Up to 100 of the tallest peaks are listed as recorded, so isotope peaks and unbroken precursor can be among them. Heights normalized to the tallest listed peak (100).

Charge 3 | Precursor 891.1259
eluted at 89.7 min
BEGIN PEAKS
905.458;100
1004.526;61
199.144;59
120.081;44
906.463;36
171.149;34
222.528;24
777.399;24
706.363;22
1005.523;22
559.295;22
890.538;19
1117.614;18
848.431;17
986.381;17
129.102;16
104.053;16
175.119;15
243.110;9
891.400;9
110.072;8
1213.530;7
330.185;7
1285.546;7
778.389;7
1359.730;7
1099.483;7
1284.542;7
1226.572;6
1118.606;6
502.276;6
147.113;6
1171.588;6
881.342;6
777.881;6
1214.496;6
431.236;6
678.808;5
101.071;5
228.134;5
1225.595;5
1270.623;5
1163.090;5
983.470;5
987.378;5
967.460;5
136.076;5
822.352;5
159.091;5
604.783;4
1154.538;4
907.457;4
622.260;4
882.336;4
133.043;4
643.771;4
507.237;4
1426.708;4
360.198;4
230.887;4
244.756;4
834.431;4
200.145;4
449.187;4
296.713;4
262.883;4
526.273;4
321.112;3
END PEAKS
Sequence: VVMPDANKENTLNQLVGAAFGAAGQR
Conf.: 0.99
Modified residues: none
Chemical formula: C114H187N35O37S
Monoisotopic mass: 2670.3548 Da
Precursor mass error: +0.4 ppm
Backbone bonds with an ion: 15 of 25
Protein: Methylmalonate-semialdehyde/malonate-semialdehyde dehydrogenase [acylating], mitochondrial (ALDH6A1, Q02252)
Protein's organism: Homo sapiens
Order not fixed by the main ion series: P4-L12, G24-Q25
Ions assigned: 101.071 is imm. Q; 104.053 is imm. M; 120.081 is imm. F; 171.149 is a2; 175.119 is y1; 199.144 is b2; 228.134 is LN internal; 243.110 is NQ internal; 330.185 is b3; 360.198 is y3; 431.236 is y4; 502.276 is y5; 559.295 is y6; 706.363 is y7; 777.399 is y8; 777.881 is b14++; 778.389 is b14++ M+1; 834.431 is b15++; 848.431 is y9; 905.458 is y10; 906.463 is y10 M+1; 967.460 is b9-NH3; 1004.526 is y11; 1005.523 is y11 M+1; 1117.614 is y12; 1163.090 is y23-NH3++; 1171.588 is y23++; 1359.730 is y14; 1426.708 is b13

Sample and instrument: The specimen is from Homo sapiens. Fragmentation: HCD.